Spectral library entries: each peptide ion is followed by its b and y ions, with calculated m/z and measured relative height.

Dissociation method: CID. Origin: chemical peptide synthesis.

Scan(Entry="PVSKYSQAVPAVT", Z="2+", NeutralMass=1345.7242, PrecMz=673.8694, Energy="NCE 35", peaks=[(219.134, 2, "y(2)"), (284.160, 1, "b(3)"), (387.224, 45, "y(4)"), (412.255, 4, "b(4)"), (480.761, 1, "b(9)++"), (486.292, 4, "y(5)"), (529.287, 4, "b(10)++"), (557.329, 3, "y(6)"), (564.806, 35, "b(11)++"), (575.319, 2, "b(5)"), (614.340, 81, "b(12)++"), (625.343, 2, "y(12)++"), (662.351, 2, "b(6)"), (685.388, 1, "y(7)"), (772.420, 1, "y(8)"), (790.409, 3, "b(7)"), (861.446, 6, "b(8)"), (960.515, 100, "b(9)"), (1128.605, 3, "b(11)"), (1150.610, 2, "y(11)")])

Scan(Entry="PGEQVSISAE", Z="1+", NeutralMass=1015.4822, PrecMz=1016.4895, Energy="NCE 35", peaks=[(284.124, 5, "b(3)"), (412.183, 69, "b(4)"), (506.246, 1, "y(5)"), (511.251, 100, "b(5)"), (598.283, 35, "b(6)"), (605.314, 2, "y(6)"), (711.367, 68, "b(7)"), (733.373, 6, "y(7)"), (798.399, 35, "b(8)"), (869.436, 47, "b(9)"), (919.437, 1, "y(9)")])

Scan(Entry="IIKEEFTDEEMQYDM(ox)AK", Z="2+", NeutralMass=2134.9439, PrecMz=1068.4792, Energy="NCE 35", peaks=[(365.185, 9, "y(3)"), (480.212, 11, "y(4)"), (484.313, 15, "b(4)"), (488.753, 4, "b(8)++"), (553.274, 5, "b(9)++"), (613.356, 15, "b(5)"), (638.247, 2, "y(10)++"), (643.276, 25, "y(5)"), (683.316, 2, "b(11)++"), (688.771, 4, "y(11)++"), (760.424, 25, "b(6)"), (762.305, 4, "y(12)++"), (771.334, 20, "y(6)"), (828.877, 4, "b(13)++"), (861.472, 20, "b(7)"), (886.390, 4, "b(14)++"), (902.375, 36, "y(7)"), (955.395, 100, "y(15)++"), (959.908, 5, "b(15)++"), (976.499, 53, "b(8)"), (995.426, 13, "b(16)++"), (1011.937, 15, "y(16)++"), (1031.417, 36, "y(8)"), (1105.541, 11, "b(9)"), (1160.460, 58, "y(9)"), (1234.584, 24, "b(10)"), (1275.487, 42, "y(10)"), (1365.624, 20, "b(11)"), (1376.534, 69, "y(11)"), (1493.683, 29, "b(12)"), (1523.603, 56, "y(12)"), (1652.646, 24, "y(13)"), (1656.746, 20, "b(13)"), (1771.773, 27, "b(14)"), (1781.688, 42, "y(14)"), (1909.783, 2, "y(15)"), (1918.808, 4, "b(15)")])

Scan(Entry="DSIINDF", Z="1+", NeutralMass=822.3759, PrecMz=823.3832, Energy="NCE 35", peaks=[(316.150, 14, "b(3)"), (395.156, 15, "y(3)"), (429.234, 31, "b(4)"), (508.240, 33, "y(4)"), (543.277, 14, "b(5)"), (621.324, 9, "y(5)"), (658.304, 100, "b(6)"), (708.356, 2, "y(6)")])

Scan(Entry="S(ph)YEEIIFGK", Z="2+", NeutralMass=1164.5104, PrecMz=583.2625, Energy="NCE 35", peaks=[(204.134, 27, "y(2)"), (232.647, 19, "y(4)++"), (289.189, 5, "y(5)++"), (331.069, 22, "b(2)"), (351.203, 100, "y(3)"), (353.710, 4, "y(6)++"), (418.232, 10, "y(7)++"), (460.112, 34, "b(3)"), (464.287, 83, "y(4)"), (499.763, 43, "y(8)++"), (577.371, 21, "y(5)"), (589.154, 7, "b(4)"), (702.238, 50, "b(5)"), (706.413, 49, "y(6)"), (815.322, 30, "b(6)"), (835.456, 51, "y(7)"), (962.391, 13, "b(7)"), (998.519, 3, "y(8)"), (1019.412, 10, "b(8)")])